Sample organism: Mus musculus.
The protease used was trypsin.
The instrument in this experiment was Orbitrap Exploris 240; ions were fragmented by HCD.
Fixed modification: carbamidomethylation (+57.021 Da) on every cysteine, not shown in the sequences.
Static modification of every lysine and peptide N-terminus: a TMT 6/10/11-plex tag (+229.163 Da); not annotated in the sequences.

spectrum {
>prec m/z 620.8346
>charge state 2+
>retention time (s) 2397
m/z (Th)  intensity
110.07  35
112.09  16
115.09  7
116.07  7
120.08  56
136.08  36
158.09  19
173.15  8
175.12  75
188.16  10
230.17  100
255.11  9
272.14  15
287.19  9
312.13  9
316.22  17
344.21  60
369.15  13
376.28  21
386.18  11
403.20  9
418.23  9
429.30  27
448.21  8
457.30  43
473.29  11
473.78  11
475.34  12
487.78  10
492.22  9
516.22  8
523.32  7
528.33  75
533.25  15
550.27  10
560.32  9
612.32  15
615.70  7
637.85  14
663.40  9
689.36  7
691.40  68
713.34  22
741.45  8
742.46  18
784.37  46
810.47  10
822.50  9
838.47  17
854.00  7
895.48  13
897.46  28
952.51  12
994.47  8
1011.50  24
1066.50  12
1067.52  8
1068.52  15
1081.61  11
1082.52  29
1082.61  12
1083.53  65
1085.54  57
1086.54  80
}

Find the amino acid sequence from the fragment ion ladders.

In neutral form, the 2+ precursor at m/z 620.8346 has a mass of 1239.655 Da.

y ladder from the C-terminus, baseline water + proton = 19.018:
y1 175.12: +156.10 = R
y? 403.20: +228.08 = possibly M + P, or N + N
y? 550.27: +147.07 = F
y? 713.34: +163.07 = Y
y? 784.37: +71.03 = A
y? 897.46: +113.09 = L/I
End of the y ladder to MH+: 343.20 = N with the terminal +229.16

b-ion series, N-terminus onward, starting at 1.007 (a proton):
b1 344.21: +343.20 = N with the terminal +229.16
b2 457.30: +113.09 = L/I
b3 528.33: +71.03 = A
b4 691.40: +163.07 = Y
b5 838.47: +147.07 = F
b6 895.48: +57.01 = G
b7 952.51: +57.03 = G
How far from the last b ion to MH+ minus water? 270.14 = possibly N + R

Across the two ladders, b 952.51 to the complement of y 175.12: 114.04 = N

NIAYFGGNR matches; calculated mass 1239.656 Da. The masses do not tell L from I, so that choice is not read from the ladders.

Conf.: secure, 99%
Marked peaks: 175.12: y1 | 403.20: y4 | 550.27: y5 | 713.34: y6 | 784.37: y7 | 897.46: y8 | 344.21: b1 | 457.30: b2 | 528.33: b3 | 691.40: b4 | 838.47: b5 | 895.48: b6 | 952.51: b7 | 158.09: y1-NH3 | 272.14: y2-NH3 | 386.18: y4-NH3 | 533.25: y5-NH3 | 316.22: a1 | 429.30: a2 | 663.40: a4 | 810.47: a5 | 612.32: p-NH3(2+) | 112.09: R-NH3 immonium | 120.08: F immonium | 136.08: Y immonium | 230.17: intact tag